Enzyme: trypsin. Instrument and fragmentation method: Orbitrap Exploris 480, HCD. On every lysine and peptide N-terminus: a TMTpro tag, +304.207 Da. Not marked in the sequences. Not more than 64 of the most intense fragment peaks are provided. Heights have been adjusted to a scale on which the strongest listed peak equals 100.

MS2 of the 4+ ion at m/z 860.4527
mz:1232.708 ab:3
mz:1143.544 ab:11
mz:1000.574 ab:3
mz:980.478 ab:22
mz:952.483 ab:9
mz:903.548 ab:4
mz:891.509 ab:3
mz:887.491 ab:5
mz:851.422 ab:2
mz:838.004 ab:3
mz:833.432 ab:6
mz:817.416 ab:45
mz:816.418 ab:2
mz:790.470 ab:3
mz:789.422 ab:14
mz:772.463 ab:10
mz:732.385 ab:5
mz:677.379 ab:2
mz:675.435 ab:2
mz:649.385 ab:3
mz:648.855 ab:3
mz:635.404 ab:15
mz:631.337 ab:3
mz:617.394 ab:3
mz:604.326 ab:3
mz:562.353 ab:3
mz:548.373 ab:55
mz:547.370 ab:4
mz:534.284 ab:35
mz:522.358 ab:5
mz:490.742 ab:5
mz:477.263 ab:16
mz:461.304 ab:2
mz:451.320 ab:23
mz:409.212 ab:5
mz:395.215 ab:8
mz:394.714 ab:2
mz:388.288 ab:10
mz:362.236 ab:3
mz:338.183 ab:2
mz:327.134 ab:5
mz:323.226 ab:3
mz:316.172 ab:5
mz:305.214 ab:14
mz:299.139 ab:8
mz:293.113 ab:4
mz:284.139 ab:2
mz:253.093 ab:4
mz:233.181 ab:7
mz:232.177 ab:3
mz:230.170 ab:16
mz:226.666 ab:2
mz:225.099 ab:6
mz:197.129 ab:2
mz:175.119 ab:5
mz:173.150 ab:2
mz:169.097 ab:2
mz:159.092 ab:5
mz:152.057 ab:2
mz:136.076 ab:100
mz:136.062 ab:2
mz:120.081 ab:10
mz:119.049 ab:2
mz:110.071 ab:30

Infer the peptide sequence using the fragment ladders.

A neutral mass of 3437.782 Da follows from the precursor at m/z 860.4527 with charge 4+.

y ions read from the C-terminal end; the starting point is water plus a proton (19.018):
y1 451.320: +432.302 = K(+304.21)
y2 548.373: +97.053 = P
y3 635.404: +87.031 = S
y4 772.463: +137.059 = H
y5 887.491: +115.028 = D
y6 1000.574: +113.083 = L/I
Beyond the last y ion, up to the whole peptide (MH+): 2438.21 = an unassigned stretch

b ions read from the N-terminal end; the starting point is a proton (1.007):
b1 362.236: +361.229 = G with the terminal +304.21
b2 477.263: +115.027 = D
b3 534.284: +57.021 = G
b4 631.337: +97.053 = P
b5 817.416: +186.079 = W
b6 980.478: +163.062 = Y
b7 1143.544: +163.066 = Y

Joining the ladders at b 1143.544 and y 1000.574: 1295.68 = an unassigned stretch

These steps get as far as GDGPWYY<1295.68>LDHSPK, leaving the gaps open. Read L as L or I.

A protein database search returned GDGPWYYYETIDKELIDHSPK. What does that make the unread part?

The gap of 1295.68 is YETIDK[TMTpro]EL, calculated 1295.693.
Total: 3437.797 Da calculated, 3437.782 Da from the precursor.

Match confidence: very high
Ion assignments:
451.320  y1
548.373  y2
635.404  y3
772.463  y4
887.491  y5
1000.574  y6
838.004  y9++
362.236  b1
477.263  b2
534.284  b3
631.337  b4
817.416  b5
980.478  b6
1143.544  b7
617.394  y3-H2O
789.422  a5
952.483  a6
225.099  HS internal
253.093  DH internal
284.139  PW internal
293.113  YE internal
299.139  YY-CO internal
327.134  YY internal
562.353  KE internal
675.435  KEL internal
677.379  DKE internal
110.071  immonium H
136.076  immonium Y
159.092  immonium W
305.214  whole tag